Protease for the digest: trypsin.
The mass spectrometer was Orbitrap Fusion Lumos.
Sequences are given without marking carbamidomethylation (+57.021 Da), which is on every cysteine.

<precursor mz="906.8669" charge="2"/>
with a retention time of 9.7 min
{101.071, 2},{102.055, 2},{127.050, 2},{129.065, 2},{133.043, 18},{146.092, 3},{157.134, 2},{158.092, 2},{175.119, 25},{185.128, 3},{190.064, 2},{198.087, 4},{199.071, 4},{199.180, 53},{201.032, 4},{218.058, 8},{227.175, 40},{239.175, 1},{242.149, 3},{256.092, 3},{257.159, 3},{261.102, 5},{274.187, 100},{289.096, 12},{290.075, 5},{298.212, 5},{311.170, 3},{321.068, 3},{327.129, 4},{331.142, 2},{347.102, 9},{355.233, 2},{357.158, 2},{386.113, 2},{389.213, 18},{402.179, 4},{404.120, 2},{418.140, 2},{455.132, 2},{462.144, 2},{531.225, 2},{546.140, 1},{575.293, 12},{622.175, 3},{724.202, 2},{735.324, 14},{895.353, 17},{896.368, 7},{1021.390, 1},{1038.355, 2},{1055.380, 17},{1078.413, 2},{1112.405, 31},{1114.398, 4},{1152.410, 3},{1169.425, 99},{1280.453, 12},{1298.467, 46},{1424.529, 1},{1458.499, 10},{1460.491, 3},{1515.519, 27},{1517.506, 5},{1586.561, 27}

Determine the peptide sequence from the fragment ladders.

Since the precursor at m/z 906.8669 has charge 2+, its neutral mass is 1811.719 Da.

The y series goes from the C-terminus, and its starting value is water plus a proton (19.018):
y1 175.119: +156.101 = R
y2 274.187: +99.068 = V
y3 389.213: +115.026 = D
y4 575.293: +186.080 = W
y5 735.324: +160.031 = C(+57.02)
y6 895.353: +160.029 = C(+57.02)
y7 1055.380: +160.027 = C(+57.02)
y8 1112.405: +57.025 = G
y9 1169.425: +57.020 = G
y10 1298.467: +129.042 = E
y11 1458.499: +160.032 = C(+57.02)
y12 1515.519: +57.020 = G
y13 1586.561: +71.042 = A
Subtract the last y ion from the whole peptide (MH+): 226.17 = perhaps L/I + L/I

b ions in order from the N-terminus, measured from a proton (1.007):
b2 227.175: +226.168 = perhaps L/I + L/I
b3 298.212: +71.037 = A
b4 355.233: +57.021 = G
b? 1078.413: +723.180 = an unread stretch
b? 1424.529: +346.116 = possibly C(+57.02) + W (order not shown)
End of the b ladder to MH+ - H2O: 370.19 = an unread stretch

Together the steps give (226.168 Da)AGCEGGCCCWDVR, with each open stretch written as its mass.

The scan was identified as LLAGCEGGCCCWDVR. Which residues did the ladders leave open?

LL weighs 226.168, for the gap of 226.168.
Total: 1811.721 Da calculated, 1811.719 Da from the precursor.

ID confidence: 0.99
Peak annotations: 175.119 y1, 274.187 y2, 389.213 y3, 575.293 y4, 735.324 y5, 895.353 y6, 1055.380 y7, 1112.405 y8, 1169.425 y9, 1298.467 y10, 1458.499 y11, 1515.519 y12, 1586.561 y13, 227.175 b2, 298.212 b3, 355.233 b4, 1078.413 b10, 1424.529 b12, 158.092 y1-NH3, 257.159 y2-NH3, 1038.355 y7-NH3, 1152.410 y9-NH3, 1280.453 y10-H2O, 199.180 a2, 101.071 internal-AG-CO, 129.065 internal-AG, 157.134 internal-LA-CO, 185.128 internal-LA, 190.064 internal-GC-CO, 218.058 internal-GC, 242.149 internal-LAG, 289.096 internal-AGC, 321.068 internal-CC, 347.102 internal-GCE, 402.179 internal-LAGC, 404.120 internal-GCEG, 418.140 internal-AGCE, 462.144 internal-CWD, 622.175 internal-CCWD, 102.055 Imm-E, 133.043 Imm-C(cam)